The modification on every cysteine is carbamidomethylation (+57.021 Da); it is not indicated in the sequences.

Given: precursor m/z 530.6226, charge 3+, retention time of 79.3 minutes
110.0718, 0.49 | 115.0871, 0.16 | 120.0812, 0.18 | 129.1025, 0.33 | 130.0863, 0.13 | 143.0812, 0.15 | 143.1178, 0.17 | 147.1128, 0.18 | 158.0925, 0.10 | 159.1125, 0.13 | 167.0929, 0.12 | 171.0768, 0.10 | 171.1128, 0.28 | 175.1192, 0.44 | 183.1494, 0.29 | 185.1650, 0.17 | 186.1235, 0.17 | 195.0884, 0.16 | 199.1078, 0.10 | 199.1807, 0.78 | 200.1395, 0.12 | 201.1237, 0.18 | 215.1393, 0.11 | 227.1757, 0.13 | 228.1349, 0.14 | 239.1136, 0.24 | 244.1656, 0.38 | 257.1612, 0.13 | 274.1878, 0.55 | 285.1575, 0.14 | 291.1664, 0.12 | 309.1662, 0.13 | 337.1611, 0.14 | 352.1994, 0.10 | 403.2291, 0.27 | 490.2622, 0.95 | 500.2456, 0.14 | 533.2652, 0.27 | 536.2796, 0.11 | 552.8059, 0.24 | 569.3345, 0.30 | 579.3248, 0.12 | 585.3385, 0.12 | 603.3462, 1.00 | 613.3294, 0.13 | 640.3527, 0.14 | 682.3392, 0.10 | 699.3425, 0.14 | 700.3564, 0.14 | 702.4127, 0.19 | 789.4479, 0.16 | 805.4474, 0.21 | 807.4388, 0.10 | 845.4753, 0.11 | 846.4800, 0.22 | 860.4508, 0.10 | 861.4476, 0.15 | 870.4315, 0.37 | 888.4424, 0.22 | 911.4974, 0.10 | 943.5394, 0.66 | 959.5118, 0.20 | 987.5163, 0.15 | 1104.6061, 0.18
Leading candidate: LDRDLSTSVLSEVR
Confidence: very high, 99%
Close rivals: none found
Modified residues: none; Molecular formula: C66H116N20O25; Calculated mass: 1588.8420 Da; Share of listed intensity explained: 38%; Bonds covered: 10 of 13; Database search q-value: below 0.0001; Precursor neutral mass: 1588.846 Da
Peak identities: 175.1192 is y1 +R, 274.1878 is y2 +V, 403.2291 is y3 +E, 490.2622 is y4 +S, 603.3462 is y5 +L, 702.4127 is y6 +V, 789.4479 is y7 +S, 500.2456 is b4, 613.3294 is b5 +L, 700.3564 is b6 +S, 888.4424 is b8 +TS, 987.5163 is b9 +V, 158.0925 is y1-NH3, 257.1612 is y2-NH3, 585.3385 is y5-H2O, 959.5118 is y9-H2O, 870.4315 is b8-H2O, 201.1237 is a2, 860.4508 is a8

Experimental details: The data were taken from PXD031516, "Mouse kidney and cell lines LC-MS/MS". The sample analysed here came from Mus musculus. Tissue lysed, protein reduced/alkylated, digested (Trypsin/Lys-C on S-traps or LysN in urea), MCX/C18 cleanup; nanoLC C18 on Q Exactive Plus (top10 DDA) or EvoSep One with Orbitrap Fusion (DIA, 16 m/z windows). Sample conditions: genotype: wild type. Cleavage enzyme: trypsin. Fragmentation technique: HCD.